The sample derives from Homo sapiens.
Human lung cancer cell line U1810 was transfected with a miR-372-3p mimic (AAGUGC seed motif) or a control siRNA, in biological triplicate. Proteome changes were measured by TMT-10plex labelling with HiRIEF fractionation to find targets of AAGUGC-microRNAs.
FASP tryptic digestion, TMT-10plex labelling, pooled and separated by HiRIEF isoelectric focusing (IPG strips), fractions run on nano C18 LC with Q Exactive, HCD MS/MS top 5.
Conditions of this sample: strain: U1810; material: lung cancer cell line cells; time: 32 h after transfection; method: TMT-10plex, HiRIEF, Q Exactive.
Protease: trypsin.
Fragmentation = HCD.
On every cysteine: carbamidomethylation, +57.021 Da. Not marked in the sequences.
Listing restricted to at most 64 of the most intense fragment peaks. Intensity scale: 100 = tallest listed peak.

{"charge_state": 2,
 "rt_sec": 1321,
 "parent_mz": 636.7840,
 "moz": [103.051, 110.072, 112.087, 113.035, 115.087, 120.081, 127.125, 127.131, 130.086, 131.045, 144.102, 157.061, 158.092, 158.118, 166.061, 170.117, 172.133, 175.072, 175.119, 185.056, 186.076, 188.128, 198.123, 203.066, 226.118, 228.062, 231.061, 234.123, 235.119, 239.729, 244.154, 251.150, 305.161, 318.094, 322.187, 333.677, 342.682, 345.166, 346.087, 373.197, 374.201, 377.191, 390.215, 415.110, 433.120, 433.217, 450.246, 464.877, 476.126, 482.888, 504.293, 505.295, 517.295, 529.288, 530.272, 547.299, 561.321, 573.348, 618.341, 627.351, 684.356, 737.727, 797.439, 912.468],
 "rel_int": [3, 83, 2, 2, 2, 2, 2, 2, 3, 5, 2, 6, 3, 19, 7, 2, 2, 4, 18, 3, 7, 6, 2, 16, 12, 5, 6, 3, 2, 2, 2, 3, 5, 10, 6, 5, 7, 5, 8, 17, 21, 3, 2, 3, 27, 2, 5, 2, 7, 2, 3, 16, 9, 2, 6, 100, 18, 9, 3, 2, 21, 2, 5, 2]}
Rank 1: (carb)-SDDDIHPQFR [99%]
Calculated mass: 1271.5531 Da | Precursor mass error: +0.3 ppm | Residues whose order the peaks leave open: none
Labelled peaks: y1 = 175.12 | y2 = 322.19 | y3 = 450.25 | y4 = 547.30 | y5 = 684.36 | y5^2 = 342.68 | y6 = 797.44 | y7 = 912.47 | b1 = 131.05 | b4 = 476.13 | y1-NH3 = 158.09 | y2-NH3 = 305.16 | y3-NH3 = 433.22 | y4-H2O = 529.29 | y4-NH3 = 530.27 | b2-H2O = 228.06 | a1 = 103.05 | int PQ-CO = 198.12 | int DD-CO = 203.07 | int PQ = 226.12 | int DD = 231.06 | int HP = 235.12 | int IH = 251.15 | int DDD = 346.09 | Imm-H = 110.07 | Imm-R-NH3 = 112.09 | Imm-F = 120.08